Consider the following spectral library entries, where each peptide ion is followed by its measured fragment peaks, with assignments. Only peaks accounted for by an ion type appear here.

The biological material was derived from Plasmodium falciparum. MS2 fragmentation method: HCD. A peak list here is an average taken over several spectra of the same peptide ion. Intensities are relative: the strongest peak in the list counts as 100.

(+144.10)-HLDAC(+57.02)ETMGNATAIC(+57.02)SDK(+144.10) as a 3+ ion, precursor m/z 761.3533
  653.304[100] = y4
  291.215[91] = y1
  493.273[47] = y3
  510.279[42] = b3
  766.388[38] = y5
  581.316[34] = b4
  837.425[30] = y6
  953.425[21] = b7-H2O
  870.389[20] = b6
  938.470[20] = y7
  672.793[16] = b11++
  406.241[15] = y2
  477.216[13] = b7-H2O++
  145.108[11] = cleaved tag
  637.276[10] = b10++
  741.347[10] = b5
  486.221[10] = b7++
  636.279[8] = y4-NH3
  971.434[7] = b7
  635.295[7] = y4-H2O
  395.252[6] = b2
  580.254[6] = b9++
  110.071[6] = immonium H
  714.310[6] = b12-H2O++
  713.351[5] = a5
  1009.514[5] = y8
  255.643[4] = b3++
  388.232[4] = y2-H2O
  282.168[4] = b1
  133.043[4] = immonium C(cam)
  274.188[4] = y1-NH3
ID confidence: 99%

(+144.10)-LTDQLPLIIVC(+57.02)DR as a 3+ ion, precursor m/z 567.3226
  602.330[100] = b4
  175.120[78] = y1
  474.270[75] = b3
  662.333[66] = y5
  715.415[62] = b5
  775.417[47] = y6
  549.247[46] = y4
  145.109[39] = cleaved tag
  359.242[35] = b2
  985.555[26] = y8
  450.179[23] = y3
  888.503[17] = y7
  433.151[15] = y3-NH3
  574.336[14] = a4
  258.194[13] = b1
  324.229[12] = int LPL
  158.093[11] = y1-NH3
ID confidence: 99%

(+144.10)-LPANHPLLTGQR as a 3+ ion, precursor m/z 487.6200
  574.331[100] = y5
  784.468[85] = y7
  540.327[67] = b4
  687.416[48] = y6
  461.247[43] = y4
  602.333[23] = y11++
  145.108[20] = cleaved tag
  677.386[20] = b5
  283.140[15] = int PAN
  348.202[13] = int HPL
  649.390[12] = a5
  183.149[12] = int PL-CO
  426.284[11] = b3
  360.199[9] = y3
  169.097[9] = int PA
  141.102[8] = int PA-CO
  258.193[8] = b1
  175.119[8] = y1
  110.071[8] = immonium H
  767.445[8] = y7-NH3
  512.331[7] = a4
  420.201[7] = int PANH
  452.260[7] = y8-H2O++
  211.144[6] = int PL
  556.321[6] = y5-H2O
  444.220[5] = y4-NH3
ID confidence: 99%

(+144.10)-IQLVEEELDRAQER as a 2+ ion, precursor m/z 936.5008
  499.336[100] = b3
  386.252[89] = b2
  175.119[81] = y1
  145.108[57] = cleaved tag
  659.358[49] = y5
  503.257[48] = y4
  598.405[43] = b4
  927.991[33] = prec-NH3++
  258.192[33] = b1
  642.331[30] = y5-NH3
  727.448[19] = b5
  471.341[18] = a3
  230.197[15] = a1
  1257.570[14] = y10-NH3
  1356.641[13] = y11-NH3
  985.533[13] = b7
  927.495[13] = prec-H2O++
  856.490[12] = b6
  485.246[11] = y4-H2O
  999.491[9] = y8-NH3
  1213.640[9] = b9
  1469.725[8] = y12-NH3
  870.443[8] = y7-NH3
  1128.528[8] = y9-NH3
  573.781[8] = y9++ isotope
  570.411[7] = a4
  242.150[7] = int QL
  304.162[7] = y2
  229.118[7] = int VE
  432.220[6] = y3
  1597.787[6] = y13-NH3
  158.092[6] = y1-NH3
  573.279[6] = y9++
  201.123[6] = int VE-CO
  1145.553[6] = y9
  358.256[6] = a2
  757.356[6] = y6-NH3
  887.478[6] = y7
  641.349[5] = y5-H2O
ID confidence: 99%

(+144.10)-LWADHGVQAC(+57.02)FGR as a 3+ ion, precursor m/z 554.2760
  630.341[100] = b4
  738.340[60] = y6
  610.281[59] = y5
  384.203[39] = b5++
  894.431[35] = y8
  539.243[30] = y4
  412.714[27] = b6++
  721.314[25] = y6-NH3
  837.409[17] = y7
  145.108[16] = cleaved tag
  361.201[15] = y3-H2O
  379.211[13] = y3
  375.198[13] = b5-H2O++
  526.279[12] = b8++
  516.248[11] = y9++
  515.314[11] = b3
  175.120[9] = y1
  158.093[9] = y1-NH3
  548.607[8] = prec-NH3+++
  159.092[7] = immonium W
  258.194[7] = b1
  403.709[7] = b6-H2O++
  702.321[7] = y12++
  462.249[6] = b7++
  548.276[6] = prec-H2O+++
  824.422[6] = b6
  232.141[6] = y2
ID confidence: 99%

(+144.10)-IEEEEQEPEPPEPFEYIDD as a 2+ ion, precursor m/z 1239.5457
  645.321[100] = b4
  774.363[74] = b5
  1031.463[73] = b7
  902.421[73] = b6
  516.279[61] = b3
  245.128[53] = int PF
  136.076[51] = immonium Y
  217.133[51] = int PF-CO
  697.319[50] = int PPEPFE
  537.234[38] = int PFEY
  374.171[32] = int EPF
  324.155[26] = int PEP
  568.276[21] = int PPEPF
  227.102[21] = int EP
  898.383[20] = y7
  277.118[16] = int FE
  195.113[16] = int PP
  650.318[12] = int PFEYI
  617.326[12] = a4
  387.236[12] = b2
  550.250[12] = int PEPPE
  874.427[11] = a6
  746.369[10] = a5
  765.346[8] = int PFEYID
  1003.473[8] = a7
  600.265[8] = int PEPFE
  440.181[8] = int FEY
  199.107[8] = int EP-CO
  488.284[7] = a3
  1222.531[7] = y10 isotope
  1221.532[7] = y10
  209.092[7] = int EP-H2O
  1013.454[6] = b7-H2O
  306.144[6] = int PEP-H2O
  884.415[6] = b6-H2O
  145.107[6] = cleaved tag
  293.113[6] = int EY
  229.118[5] = int ID
  258.193[5] = b1
  756.353[5] = b5-H2O
ID confidence: 99%